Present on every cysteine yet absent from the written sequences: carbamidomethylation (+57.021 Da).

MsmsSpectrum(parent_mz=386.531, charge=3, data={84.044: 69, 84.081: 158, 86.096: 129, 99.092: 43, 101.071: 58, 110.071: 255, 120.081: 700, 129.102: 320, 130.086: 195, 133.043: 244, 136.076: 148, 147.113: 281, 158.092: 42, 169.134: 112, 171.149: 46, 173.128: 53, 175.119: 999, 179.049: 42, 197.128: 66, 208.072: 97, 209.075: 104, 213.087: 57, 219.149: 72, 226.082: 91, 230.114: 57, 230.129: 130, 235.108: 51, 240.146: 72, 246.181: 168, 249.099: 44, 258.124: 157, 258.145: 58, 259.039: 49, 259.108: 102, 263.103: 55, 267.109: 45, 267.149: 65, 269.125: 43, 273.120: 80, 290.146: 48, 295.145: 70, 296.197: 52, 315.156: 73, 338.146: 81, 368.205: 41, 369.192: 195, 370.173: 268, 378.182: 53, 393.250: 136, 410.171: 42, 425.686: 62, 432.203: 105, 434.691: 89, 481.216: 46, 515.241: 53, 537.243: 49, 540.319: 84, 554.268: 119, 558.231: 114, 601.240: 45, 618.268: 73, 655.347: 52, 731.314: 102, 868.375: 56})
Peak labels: 120.081 = imm(F); 129.102 = y1-H2O; 147.113 = y1; 130.086 = y1-NH3; 246.181 = y2; 84.081 = imm(K-NH3); 393.250 = y3; 554.268 = b5-CH4SO; 432.203 = b3; 540.319 = y4; 618.268 = b5; 240.146 = b2-CH4SO; 84.044 = imm(Q-NH3); 197.128 = y3 2+; 101.071 = imm(Q); 655.347 = y5; 481.216 = ADFF internal; 601.240 = b5-NH3; 410.171 = DFF internal; 368.205 = b3-CH4SO
Interpretation: M(ox)RQADFFVK
Est. probability: 99%
Modifications: oxidation on M1
Elemental formula: C52H80N14O14S
Calculated mass: 1156.5699 Da
Share of listed intensity explained: 37%
Bonds covered: 6 of 8
Measured neutral mass: 1156.571 Da
Stretches of unproven order: M1-Q3

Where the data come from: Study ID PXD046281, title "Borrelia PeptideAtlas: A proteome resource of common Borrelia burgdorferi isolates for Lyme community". In terms of species, the sample is from Borreliella burgdorferi. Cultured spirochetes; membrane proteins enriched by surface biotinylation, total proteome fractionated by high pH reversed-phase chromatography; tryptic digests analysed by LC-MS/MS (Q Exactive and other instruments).